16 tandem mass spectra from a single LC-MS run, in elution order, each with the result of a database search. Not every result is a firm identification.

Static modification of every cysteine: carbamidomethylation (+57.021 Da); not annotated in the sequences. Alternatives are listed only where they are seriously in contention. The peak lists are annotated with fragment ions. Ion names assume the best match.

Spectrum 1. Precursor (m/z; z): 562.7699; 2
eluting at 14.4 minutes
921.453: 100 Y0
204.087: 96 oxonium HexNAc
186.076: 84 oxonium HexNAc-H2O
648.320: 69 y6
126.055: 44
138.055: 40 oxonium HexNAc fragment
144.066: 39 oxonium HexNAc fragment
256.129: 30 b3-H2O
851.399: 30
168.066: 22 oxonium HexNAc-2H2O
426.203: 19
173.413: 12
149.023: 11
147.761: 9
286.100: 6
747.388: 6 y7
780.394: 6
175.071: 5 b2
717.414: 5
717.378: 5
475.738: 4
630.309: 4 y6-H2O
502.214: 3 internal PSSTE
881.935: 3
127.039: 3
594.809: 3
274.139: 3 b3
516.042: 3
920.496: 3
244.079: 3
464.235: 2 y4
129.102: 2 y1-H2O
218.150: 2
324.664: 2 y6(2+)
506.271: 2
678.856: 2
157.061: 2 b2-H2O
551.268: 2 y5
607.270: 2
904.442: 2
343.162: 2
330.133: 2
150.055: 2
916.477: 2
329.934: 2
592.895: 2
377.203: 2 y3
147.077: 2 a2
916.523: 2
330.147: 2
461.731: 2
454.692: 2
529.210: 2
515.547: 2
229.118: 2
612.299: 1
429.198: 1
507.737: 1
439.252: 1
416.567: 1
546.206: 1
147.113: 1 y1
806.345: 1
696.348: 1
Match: SSVPSSTEK, carrying O-linked sugar of composition HexNAc1 (+203.079 Da) at an undetermined site [fairly confident]

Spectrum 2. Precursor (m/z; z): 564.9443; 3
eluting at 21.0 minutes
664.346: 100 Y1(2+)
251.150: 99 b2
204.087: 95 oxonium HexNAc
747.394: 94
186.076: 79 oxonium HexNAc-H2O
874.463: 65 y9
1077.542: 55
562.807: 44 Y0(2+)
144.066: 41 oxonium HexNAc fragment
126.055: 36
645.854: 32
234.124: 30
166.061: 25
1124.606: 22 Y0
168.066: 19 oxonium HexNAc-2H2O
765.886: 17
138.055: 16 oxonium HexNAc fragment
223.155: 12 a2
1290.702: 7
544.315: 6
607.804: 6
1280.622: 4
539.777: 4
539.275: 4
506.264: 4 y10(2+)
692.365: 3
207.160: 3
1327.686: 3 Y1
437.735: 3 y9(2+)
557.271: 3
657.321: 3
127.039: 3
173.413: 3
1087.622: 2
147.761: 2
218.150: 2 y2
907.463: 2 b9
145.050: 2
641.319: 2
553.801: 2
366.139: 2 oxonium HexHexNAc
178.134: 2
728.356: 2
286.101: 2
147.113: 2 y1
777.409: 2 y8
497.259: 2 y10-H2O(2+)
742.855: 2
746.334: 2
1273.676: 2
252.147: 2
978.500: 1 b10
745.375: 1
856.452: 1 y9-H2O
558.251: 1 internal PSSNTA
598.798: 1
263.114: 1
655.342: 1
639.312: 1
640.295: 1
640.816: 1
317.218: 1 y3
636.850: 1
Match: IHPSSNTAVAK + O-linked sugar of composition HexNAc2Hex1 (+568.212 Da) (site open) [fairly confident]

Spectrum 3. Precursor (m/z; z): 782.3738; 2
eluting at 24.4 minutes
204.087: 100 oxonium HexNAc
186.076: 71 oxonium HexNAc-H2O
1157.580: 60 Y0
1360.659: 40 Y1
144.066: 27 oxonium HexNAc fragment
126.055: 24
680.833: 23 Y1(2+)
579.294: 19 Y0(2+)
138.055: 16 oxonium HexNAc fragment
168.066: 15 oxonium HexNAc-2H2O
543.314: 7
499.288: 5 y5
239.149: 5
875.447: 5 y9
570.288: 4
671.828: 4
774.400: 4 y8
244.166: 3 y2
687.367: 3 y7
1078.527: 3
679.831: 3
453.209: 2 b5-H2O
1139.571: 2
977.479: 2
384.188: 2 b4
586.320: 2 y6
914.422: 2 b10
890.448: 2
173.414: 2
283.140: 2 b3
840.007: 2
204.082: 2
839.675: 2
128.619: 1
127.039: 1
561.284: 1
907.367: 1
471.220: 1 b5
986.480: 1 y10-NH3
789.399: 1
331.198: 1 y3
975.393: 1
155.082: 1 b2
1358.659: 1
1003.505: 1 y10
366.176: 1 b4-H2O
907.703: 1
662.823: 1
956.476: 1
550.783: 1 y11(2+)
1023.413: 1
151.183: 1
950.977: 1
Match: GPQTSTSPASPK, carrying O-linked sugar of composition HexNAc2 (+406.159 Da) at an undetermined site [fairly confident]

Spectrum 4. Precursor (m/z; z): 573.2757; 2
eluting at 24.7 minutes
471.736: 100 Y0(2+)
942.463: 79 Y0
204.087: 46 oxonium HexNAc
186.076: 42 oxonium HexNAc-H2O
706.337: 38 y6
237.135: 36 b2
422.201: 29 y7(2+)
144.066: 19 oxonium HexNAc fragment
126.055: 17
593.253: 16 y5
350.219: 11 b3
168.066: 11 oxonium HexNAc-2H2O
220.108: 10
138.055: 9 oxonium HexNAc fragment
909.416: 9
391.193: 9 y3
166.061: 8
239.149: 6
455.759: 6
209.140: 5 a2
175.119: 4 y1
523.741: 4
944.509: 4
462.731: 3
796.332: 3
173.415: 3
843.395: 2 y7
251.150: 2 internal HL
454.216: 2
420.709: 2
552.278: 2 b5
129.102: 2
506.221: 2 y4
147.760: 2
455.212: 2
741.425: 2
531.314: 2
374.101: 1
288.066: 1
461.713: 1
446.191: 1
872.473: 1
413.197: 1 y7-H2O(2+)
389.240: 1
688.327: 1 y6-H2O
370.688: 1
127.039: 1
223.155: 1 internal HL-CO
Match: VHLSDSER and O-linked sugar of composition HexNAc1 (+203.079 Da), position not fixed by the fragments [fairly confident]

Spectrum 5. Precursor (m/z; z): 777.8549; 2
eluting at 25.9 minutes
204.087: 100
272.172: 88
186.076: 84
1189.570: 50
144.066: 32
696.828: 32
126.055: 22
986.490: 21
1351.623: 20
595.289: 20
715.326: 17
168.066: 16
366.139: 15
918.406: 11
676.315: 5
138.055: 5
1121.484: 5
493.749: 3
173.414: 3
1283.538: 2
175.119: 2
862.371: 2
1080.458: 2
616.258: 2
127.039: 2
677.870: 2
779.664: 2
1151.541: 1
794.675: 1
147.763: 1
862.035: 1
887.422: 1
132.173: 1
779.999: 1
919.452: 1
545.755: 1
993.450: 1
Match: no peptide assigned

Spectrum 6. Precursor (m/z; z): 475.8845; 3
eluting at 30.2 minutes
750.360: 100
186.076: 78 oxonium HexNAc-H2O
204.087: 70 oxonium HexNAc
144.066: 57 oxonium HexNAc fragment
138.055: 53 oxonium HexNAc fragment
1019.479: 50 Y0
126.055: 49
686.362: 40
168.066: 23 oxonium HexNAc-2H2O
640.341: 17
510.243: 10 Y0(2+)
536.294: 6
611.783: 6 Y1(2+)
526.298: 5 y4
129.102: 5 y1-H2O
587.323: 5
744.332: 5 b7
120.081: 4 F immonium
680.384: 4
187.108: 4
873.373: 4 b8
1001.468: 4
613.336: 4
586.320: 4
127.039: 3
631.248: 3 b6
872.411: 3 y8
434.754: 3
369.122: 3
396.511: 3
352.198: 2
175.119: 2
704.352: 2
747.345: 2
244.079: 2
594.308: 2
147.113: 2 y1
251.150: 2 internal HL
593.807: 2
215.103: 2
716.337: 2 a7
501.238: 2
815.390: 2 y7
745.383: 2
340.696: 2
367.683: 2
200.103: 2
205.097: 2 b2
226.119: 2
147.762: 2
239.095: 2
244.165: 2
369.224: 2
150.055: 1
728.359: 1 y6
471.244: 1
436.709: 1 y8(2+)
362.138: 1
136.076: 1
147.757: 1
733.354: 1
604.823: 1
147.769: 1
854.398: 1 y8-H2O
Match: FGSSDHLEK and O-linked sugar of composition HexNAc2 (+406.159 Da), position not fixed by the fragments [fairly confident]

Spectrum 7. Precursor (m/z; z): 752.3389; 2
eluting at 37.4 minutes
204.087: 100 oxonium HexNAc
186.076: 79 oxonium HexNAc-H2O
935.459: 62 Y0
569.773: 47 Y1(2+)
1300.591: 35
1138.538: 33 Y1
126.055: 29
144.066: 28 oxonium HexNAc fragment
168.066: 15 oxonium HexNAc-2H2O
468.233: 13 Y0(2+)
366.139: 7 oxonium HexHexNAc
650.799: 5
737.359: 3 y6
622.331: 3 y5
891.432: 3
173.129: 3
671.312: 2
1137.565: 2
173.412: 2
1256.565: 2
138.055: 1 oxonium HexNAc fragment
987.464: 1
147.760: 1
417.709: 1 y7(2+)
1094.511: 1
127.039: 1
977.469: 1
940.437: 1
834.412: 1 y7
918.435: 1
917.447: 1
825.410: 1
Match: TPDATFQR plus O-linked sugar of composition HexNAc2Hex1 (+568.212 Da), site not determined [fairly confident]

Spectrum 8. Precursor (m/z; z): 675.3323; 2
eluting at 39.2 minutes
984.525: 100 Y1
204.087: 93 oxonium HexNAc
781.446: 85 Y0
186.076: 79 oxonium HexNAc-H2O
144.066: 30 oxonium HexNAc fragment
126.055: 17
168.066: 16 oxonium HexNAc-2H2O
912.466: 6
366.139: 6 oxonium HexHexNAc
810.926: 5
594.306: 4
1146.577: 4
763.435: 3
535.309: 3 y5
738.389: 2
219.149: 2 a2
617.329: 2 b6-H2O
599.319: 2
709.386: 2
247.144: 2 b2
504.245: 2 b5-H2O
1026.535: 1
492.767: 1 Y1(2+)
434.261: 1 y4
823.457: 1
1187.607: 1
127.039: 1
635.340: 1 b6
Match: VFTSSIK with O-linked sugar of composition HexNAc2Hex1 (+568.212 Da) (unlocalised) [fairly confident]

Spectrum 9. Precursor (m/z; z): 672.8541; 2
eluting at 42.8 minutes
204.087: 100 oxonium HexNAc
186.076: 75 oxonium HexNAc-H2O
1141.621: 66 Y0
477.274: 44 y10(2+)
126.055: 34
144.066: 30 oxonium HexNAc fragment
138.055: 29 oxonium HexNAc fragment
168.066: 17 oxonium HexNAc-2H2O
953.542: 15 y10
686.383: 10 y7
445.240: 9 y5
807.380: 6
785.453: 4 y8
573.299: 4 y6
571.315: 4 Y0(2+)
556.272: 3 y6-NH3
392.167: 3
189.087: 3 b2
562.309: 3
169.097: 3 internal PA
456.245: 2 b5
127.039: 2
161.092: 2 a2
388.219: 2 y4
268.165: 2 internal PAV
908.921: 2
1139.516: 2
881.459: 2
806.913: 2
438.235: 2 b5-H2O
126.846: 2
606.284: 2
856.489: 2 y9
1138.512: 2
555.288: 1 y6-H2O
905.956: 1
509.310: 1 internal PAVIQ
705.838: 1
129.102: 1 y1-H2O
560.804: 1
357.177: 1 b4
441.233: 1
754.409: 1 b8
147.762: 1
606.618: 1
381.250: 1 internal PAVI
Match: STPAVIQGPSGK, carrying O-linked sugar of composition HexNAc1 (+203.079 Da) at an undetermined site [fairly confident]

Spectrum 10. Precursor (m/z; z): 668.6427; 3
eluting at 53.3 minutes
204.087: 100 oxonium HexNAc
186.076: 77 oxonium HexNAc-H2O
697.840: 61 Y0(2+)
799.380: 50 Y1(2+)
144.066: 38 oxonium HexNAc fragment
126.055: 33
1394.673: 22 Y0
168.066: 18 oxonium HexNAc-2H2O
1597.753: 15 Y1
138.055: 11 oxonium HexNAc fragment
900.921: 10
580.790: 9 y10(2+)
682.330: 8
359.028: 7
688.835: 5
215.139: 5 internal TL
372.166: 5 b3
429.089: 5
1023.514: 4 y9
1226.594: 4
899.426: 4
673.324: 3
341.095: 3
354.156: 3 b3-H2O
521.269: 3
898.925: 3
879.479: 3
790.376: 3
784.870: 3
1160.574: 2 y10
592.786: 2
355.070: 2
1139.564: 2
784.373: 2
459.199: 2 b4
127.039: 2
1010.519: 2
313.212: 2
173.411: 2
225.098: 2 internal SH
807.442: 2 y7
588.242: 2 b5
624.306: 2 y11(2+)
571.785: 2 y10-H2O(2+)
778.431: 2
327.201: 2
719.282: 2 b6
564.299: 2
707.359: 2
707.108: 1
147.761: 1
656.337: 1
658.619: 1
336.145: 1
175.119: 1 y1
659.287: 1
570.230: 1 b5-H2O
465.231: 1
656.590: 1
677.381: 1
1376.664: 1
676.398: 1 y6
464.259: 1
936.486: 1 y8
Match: FSHSEMTTLVSR and O-linked sugar of composition HexNAc3 (+609.238 Da), position not fixed by the fragments [fairly confident]

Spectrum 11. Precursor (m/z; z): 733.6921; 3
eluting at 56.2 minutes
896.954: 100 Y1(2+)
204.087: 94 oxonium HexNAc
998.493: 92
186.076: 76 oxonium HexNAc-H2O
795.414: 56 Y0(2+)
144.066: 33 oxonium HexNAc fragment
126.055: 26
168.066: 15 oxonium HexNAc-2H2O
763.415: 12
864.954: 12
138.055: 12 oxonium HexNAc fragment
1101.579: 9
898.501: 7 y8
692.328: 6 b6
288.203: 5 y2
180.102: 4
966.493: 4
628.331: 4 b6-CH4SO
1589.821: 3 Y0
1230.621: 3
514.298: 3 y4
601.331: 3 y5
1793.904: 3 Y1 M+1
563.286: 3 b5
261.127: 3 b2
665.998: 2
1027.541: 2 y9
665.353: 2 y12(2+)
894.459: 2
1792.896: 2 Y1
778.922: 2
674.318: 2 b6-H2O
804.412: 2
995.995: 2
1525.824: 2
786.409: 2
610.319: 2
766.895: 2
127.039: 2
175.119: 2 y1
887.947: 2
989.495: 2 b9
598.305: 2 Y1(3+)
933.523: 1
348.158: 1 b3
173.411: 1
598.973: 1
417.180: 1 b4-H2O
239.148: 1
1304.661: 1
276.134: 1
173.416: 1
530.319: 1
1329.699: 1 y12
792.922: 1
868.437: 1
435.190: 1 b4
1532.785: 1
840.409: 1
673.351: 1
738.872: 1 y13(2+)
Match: IM[Oxidation]SSKEPSISPEIR with O-linked sugar of composition HexNAc3 (+609.238 Da); the site is not settled [fairly confident]

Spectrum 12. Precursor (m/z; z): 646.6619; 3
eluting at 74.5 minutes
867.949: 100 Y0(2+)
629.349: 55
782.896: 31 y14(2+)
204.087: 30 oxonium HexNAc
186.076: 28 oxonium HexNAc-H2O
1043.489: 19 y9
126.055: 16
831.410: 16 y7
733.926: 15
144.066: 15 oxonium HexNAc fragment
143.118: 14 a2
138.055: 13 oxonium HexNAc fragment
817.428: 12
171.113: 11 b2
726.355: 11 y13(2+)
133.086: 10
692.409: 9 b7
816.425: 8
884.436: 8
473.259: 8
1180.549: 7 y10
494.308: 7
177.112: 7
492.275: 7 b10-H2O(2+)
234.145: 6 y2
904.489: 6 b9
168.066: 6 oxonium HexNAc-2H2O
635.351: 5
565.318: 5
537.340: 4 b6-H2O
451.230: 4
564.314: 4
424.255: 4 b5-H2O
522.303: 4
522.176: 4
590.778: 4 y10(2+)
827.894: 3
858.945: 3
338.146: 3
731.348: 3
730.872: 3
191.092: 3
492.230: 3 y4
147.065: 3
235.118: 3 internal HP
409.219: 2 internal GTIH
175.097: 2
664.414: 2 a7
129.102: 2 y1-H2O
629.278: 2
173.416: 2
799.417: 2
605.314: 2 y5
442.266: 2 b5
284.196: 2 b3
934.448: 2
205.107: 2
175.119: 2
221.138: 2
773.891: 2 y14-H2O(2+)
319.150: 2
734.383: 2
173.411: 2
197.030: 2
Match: AVLGTIHPDPEIEESK + O-linked sugar of composition HexNAc1 (+203.079 Da) (site open) [fairly confident]

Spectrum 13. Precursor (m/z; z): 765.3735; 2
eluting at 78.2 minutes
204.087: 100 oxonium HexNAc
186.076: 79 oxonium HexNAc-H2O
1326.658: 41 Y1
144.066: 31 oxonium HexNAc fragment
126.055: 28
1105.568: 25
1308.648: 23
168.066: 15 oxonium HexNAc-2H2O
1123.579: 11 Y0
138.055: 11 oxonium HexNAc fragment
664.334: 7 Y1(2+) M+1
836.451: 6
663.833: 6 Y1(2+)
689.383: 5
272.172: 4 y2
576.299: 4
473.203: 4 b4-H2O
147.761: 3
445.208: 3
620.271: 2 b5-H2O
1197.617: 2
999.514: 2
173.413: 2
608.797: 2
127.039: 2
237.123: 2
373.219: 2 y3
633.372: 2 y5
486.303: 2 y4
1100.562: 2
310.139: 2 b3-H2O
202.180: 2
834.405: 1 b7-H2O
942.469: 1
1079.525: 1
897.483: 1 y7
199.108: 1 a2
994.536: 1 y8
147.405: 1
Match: EPTYFLTPR with O-linked sugar of composition HexNAc2 (+406.159 Da) (unlocalised) [fairly confident]

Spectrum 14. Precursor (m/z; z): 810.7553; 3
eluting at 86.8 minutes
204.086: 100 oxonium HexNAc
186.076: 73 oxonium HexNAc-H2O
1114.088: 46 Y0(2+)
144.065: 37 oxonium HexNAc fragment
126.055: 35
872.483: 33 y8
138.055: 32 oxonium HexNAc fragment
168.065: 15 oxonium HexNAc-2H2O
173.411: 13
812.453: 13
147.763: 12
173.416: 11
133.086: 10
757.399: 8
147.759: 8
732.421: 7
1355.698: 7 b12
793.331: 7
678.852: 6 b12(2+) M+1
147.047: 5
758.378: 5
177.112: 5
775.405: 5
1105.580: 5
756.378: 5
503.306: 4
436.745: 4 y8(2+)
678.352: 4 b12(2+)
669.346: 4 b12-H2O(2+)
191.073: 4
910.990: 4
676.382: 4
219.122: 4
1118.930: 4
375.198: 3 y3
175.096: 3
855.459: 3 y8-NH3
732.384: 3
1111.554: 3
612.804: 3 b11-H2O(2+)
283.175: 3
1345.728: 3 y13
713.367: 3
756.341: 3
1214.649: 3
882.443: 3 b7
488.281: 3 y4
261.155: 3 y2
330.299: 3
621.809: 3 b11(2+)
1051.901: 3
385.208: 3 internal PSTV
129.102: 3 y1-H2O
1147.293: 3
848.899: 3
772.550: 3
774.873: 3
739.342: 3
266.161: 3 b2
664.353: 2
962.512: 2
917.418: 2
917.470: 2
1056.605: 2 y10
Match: HKTETWVSTTAIPSTVLNNK with O-linked sugar of composition HexNAc1 (+203.079 Da) (unlocalised) [fairly confident]

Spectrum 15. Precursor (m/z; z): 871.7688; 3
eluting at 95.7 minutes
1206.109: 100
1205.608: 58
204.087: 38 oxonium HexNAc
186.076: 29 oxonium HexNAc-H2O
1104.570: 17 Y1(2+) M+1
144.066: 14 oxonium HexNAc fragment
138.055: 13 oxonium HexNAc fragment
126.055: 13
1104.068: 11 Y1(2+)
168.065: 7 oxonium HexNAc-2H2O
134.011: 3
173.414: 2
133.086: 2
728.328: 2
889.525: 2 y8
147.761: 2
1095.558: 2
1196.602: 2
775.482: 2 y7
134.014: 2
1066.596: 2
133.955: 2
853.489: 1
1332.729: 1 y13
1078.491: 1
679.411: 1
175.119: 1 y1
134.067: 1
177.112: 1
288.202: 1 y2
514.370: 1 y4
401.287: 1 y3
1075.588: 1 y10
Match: TRPTTDVSAGENGGFLLLR plus O-linked sugar of composition HexNAc3 (+609.238 Da), site not determined [fairly confident]

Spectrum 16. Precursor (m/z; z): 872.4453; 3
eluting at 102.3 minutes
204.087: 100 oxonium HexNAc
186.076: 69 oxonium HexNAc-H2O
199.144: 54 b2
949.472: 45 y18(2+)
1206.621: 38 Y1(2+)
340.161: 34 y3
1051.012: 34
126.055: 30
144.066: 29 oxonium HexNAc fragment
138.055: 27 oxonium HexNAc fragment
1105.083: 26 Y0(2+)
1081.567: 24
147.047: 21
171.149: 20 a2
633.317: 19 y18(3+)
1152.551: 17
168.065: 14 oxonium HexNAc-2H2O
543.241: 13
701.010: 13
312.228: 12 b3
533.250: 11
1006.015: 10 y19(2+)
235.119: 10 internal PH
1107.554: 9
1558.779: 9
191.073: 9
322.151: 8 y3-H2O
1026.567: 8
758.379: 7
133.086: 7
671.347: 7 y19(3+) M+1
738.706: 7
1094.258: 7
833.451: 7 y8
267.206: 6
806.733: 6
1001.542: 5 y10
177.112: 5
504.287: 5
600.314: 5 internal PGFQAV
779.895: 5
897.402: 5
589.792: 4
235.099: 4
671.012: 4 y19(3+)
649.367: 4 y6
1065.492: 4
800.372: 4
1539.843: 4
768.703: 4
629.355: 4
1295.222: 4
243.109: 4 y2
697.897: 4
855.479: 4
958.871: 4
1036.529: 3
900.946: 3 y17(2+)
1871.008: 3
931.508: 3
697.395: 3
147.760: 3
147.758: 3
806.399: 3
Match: VVLPGFQAVHCPAPSPVIPHS plus O-linked sugar of composition HexNAc2 (+406.159 Da), site not determined [fairly confident]

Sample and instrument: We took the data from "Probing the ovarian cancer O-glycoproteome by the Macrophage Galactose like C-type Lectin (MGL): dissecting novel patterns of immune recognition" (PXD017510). The sample was taken from Homo sapiens. The study probes the ovarian cancer O-glycoproteome for Tn-carrying glycopeptides that bind the dendritic cell lectin MGL, using lectin weak affinity chromatography with MGL or VVA on glycoengineered ovarian cancer cells (COSMC knockout SimpleCells) and tumor tissues. These runs are VVA-enriched glycopeptides from total cell lysate or secretome of two ovarian cancer cell lines. Cell lysate or neuraminidase-treated conditioned medium digested with trypsin, C18 cleanup, neuraminidase, VVA lectin weak affinity chromatography enrichment of Tn glycopeptides, StageTip desalting; nanoLC Orbitrap Fusion with top-5 HCD and ETD fragmentation. Experimental condition: strain: OVCAR-3; material: total cell lysate; genotype: COSMC knockout (SimpleCell); medium: RPMI 1640 with 10% fetal calf serum; health: ovarian cancer; extract: VVA lectin weak affinity chromatography Tn-glycopeptide enrichment. Digestion was done with trypsin. Peptides were fragmented with HCD and the spectra were recorded on Orbitrap Fusion.